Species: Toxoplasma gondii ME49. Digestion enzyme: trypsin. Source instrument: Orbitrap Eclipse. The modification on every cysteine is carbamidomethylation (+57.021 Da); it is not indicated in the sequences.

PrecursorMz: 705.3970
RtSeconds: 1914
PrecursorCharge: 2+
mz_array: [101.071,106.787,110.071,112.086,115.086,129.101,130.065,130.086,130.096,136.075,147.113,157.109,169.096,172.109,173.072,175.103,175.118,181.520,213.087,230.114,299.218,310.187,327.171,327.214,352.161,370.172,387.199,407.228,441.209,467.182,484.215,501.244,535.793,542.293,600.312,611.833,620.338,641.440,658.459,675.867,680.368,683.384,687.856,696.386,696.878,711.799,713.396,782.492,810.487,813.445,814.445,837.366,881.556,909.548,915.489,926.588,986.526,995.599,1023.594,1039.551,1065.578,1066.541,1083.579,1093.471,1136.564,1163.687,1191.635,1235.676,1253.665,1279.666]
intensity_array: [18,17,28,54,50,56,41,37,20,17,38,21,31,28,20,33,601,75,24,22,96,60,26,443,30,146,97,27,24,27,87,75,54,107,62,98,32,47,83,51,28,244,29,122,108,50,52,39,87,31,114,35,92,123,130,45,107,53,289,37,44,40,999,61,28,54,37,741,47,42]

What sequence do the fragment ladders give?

The precursor ion at m/z 705.3970 carries charge 2+, so its neutral mass is 1408.779 Da.

Series: y; read from: C-terminus; start: water plus a proton (19.018):
y1 175.118: +156.100 = R
y3 387.199: +212.081 = a gap that may be D + P (this step gives no order)
y4 501.244: +114.045 = N
y5 600.312: +99.068 = V
y6 713.396: +113.084 = L/I
y7 814.445: +101.049 = T
y8 915.489: +101.044 = T
y9 986.526: +71.037 = A
y10 1083.579: +97.053 = P
The whole peptide (MH+) lies 326.21 above the last y ion, matching an unread stretch

b ions, from the N-terminus, starting at a proton (1.007):
b? 327.214: +326.207 = an unread stretch
b? 810.487: +483.273 = an unread stretch
b? 909.548: +99.061 = V
b? 1023.594: +114.046 = N
b? 1235.676: +212.082 = a gap that may be D + P (this step gives no order)
Taking water and the last b ion from MH+ leaves 156.10 = R

The steps fix <gap 326.207>PATTLVN<gap 212.082>R, where a mass stands for residues that they leave open. Each L may be isoleucine.

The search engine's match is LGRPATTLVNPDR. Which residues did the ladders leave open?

Gap 326.207 -> LGR (326.207)
Gap 212.082 -> PD (212.080)
Total: 1408.779 Da calculated, 1408.779 Da from the precursor.

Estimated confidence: almost certain
What each peak is:
112.086,imm(R-NH3)
157.109,y1-H2O
169.096,internal PA
175.118,y1
213.087,internal PD
299.218,a3
310.187,b3-NH3
327.214,b3
370.172,y3-NH3
387.199,y3
484.215,y4-NH3
501.244,y4
542.293,y10 2+
600.312,y5
611.833,y11-NH3 2+
620.338,y11 2+
680.368,b7-NH3
696.386,p-H2O 2+
696.878,p-NH3 2+
713.396,y6
782.492,a8
810.487,b8
814.445,y7
881.556,a9
909.548,b9
915.489,y8
986.526,y9
995.599,a10
1023.594,b10
1065.578,y10-H2O
1066.541,y10-NH3
1083.579,y10
1235.676,b12
1279.666,y12-NH3